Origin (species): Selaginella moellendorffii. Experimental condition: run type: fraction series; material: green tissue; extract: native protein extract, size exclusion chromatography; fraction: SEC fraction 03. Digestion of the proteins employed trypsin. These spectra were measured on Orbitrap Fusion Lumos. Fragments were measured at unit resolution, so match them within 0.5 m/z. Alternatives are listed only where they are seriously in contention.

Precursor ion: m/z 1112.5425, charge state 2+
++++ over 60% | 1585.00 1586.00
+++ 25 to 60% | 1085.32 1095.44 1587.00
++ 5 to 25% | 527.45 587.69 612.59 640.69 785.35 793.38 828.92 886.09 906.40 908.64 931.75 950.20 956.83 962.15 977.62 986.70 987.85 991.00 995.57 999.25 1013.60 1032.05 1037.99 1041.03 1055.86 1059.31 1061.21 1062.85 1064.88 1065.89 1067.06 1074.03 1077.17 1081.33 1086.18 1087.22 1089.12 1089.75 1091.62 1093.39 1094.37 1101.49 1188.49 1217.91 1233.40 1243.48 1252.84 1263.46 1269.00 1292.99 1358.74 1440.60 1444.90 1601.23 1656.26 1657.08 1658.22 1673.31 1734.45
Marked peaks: y7 at 986.70, y13 at 1585.00, y18++ at 1055.86, b7 at 640.69, b10 at 908.64, b16 at 1601.23, a7 at 612.59, a15 at 1444.90, y7 isotope at 987.85
Candidate peptides: {"GGELVLAPGNESNPHQQWYK": "90%"}
Modifications: none
Molecular formula: C99H146N28O31
Calculated monoisotopic mass: 2223.0709 Da
Share of listed intensity explained: 17%
Bonds covered: 5 of 19
Neutral mass: 2223.070 Da